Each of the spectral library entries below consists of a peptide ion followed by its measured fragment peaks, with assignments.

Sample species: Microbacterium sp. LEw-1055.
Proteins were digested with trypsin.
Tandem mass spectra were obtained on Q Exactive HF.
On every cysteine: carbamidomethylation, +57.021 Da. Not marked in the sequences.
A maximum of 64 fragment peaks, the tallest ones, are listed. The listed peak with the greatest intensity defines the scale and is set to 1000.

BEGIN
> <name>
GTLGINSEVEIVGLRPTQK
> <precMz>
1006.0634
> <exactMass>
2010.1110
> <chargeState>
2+
Ion m/z	height	assignment
143.118	107	int. LG-CO
147.113	89	y1
171.113	86	int. LG
202.082	184	int. NS
209.128	71
212.825	168
216.097	67
227.140	142
228.135	59	int. IN
254.150	386	b3-H2O
258.144	56	y2-NH3
268.129	86
272.160	87	b3
285.155	186	int. GIN
301.186	174	a4
302.527	57
311.171	359	b4-H2O
327.214	63	int. GLR
329.182	834	b4
331.125	81	int. NSE
340.226	58
396.262	89
397.246	82
414.271	337	a5
424.257	246	b5-H2O
426.200	86
442.267	170	b5
473.271	308	y4
539.282	60	b6-NH3
608.307	65
629.370	261	y5
671.372	67
799.481	951	y7
898.547	691	y8
1011.631	501	y9
1012.619	252
1096.584	59
1140.679	760	y10
1239.747	663	y11
1240.735	285
1368.777	316	y12
1441.753	69
1455.811	512	y13
1538.843	77	b15
1551.824	101
1552.815	178	y14-NH3
1569.864	1000	y14
1739.966	102	y16
END
Confidence: very strong, 98%

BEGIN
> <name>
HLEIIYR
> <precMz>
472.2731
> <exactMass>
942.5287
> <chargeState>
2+
Ion m/z	height	assignment
70.066	270
72.081	34
84.081	17
86.097	81	L/I immonium
110.072	305	H immonium
112.087	70	R-NH3 immonium
115.087	65
116.071	10
136.076	21	Y immonium
138.066	19
140.082	93
157.108	17	y1-H2O
157.133	28
158.092	73	y1-NH3
173.128	101
175.119	293	y1
178.134	31
201.123	42
212.139	90
215.139	18
223.155	106	a2
230.150	50
243.133	34
251.150	56	b2
254.161	26
255.145	1000
272.171	273
321.154	28	y2-NH3
442.277	38
454.272	29
693.392	45	y5
806.476	33	y6
END
Confidence: very strong, 99%